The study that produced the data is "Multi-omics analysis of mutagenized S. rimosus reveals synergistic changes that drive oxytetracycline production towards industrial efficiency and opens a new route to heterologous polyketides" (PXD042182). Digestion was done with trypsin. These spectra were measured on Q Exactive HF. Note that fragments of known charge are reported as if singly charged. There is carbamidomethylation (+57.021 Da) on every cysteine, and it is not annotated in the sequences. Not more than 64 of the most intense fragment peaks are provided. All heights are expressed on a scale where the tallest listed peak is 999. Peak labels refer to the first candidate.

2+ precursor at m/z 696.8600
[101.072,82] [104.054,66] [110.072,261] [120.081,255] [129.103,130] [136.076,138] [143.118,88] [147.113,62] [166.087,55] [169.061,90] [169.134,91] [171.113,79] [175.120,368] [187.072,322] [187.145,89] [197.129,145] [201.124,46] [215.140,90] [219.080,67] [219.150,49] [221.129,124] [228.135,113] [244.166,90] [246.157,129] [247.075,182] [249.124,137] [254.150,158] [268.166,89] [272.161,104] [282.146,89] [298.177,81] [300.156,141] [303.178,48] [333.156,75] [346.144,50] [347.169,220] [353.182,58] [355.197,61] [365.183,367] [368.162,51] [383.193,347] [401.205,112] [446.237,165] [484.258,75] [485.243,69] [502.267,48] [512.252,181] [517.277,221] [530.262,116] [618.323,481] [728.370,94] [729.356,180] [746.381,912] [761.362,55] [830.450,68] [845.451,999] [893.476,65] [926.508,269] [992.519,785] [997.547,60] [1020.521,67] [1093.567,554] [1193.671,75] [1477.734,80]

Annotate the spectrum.
175.120  y1 +R
347.169  y3 +GD
446.237  y4 +V
517.277  y5 +A
618.323  y6 +T
746.381  y7 +Q
845.451  y8 +V
992.519  y9 +F
1093.567  y10 +T
187.072  b2 +EG
300.156  b3 +L
401.205  b4 +T
728.370  y7-H2O
729.356  y7-NH3
365.183  y7-NH3++
169.061  b2-H2O
282.146  b3-H2O
383.193  b4-H2O
530.262  b5-H2O
272.161  a3
143.118  internal GL-CO
171.113  internal GL
187.145  internal LT-CO
197.129  internal LT-H2O
215.140  internal LT
221.129  internal TF-CO
228.135  internal VQ
249.124  internal TF
101.072  Q immonium
120.081  F immonium

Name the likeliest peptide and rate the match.
1. EGLTFVQTAVGDR (confident)

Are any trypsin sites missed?
Missed sites: 0.

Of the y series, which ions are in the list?
y1, y3, y4, y5, y6, y7, y8, y9 and y10.